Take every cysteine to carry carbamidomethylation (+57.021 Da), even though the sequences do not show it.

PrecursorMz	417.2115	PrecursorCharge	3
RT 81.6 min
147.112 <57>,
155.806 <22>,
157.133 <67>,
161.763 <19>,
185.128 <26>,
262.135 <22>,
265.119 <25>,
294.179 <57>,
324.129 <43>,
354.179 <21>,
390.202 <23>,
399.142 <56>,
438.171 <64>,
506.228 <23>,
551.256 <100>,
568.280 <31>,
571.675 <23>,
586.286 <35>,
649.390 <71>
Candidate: DAHNLLEYFK - 99%
PTMs: none
Precursor mass error: -1.0 ppm
Share of listed intensity explained: 49%
Backbone bonds with an ion: 6 of 9
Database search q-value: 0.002
Residues the ladder does not order: D1-H3, E7-Y8
Ion assignments:
147.112	y1
294.179	y2
586.286	y4
324.129	b3
438.171	b4
551.256	b5
568.280	y4-H2O

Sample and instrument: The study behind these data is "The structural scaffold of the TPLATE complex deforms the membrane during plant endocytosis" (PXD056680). The sample comes from Arabidopsis thaliana. Digestion: trypsin.